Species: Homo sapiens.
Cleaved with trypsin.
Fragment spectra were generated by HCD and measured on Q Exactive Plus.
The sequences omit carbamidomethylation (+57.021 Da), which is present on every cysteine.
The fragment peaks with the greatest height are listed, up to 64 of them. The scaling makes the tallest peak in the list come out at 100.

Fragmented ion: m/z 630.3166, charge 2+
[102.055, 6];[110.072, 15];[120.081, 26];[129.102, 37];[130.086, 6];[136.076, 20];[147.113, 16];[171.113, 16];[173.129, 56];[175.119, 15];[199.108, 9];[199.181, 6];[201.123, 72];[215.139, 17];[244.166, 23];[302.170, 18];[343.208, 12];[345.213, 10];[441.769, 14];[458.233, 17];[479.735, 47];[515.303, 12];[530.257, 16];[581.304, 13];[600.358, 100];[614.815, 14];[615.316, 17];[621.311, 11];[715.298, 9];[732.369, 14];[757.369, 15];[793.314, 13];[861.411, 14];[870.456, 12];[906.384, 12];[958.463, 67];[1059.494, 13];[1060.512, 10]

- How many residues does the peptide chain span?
  The peptide has 11 residues.

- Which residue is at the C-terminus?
  Lysine [K].

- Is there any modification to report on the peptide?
  Nope.

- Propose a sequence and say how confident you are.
  SLTPENSWTPK (confidence 0.99)

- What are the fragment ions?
  147.113 (y1) | 244.166 (y2) | 345.213 (y3) | 732.369 (y6) | 861.411 (y7) | 958.463 (y8) | 479.735 (y8^2) | 530.257 (y9^2) | 201.123 (b2) | 302.170 (b3) | 129.102 (y1-H2O) | 130.086 (y1-NH3) | 173.129 (a2) | 621.311 (p-H2O^2) | 171.113 (TP-CO internal) | 199.108 (TP internal) | 215.139 (LT internal) | 102.055 (Imm-E)

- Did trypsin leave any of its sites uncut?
  None were missed.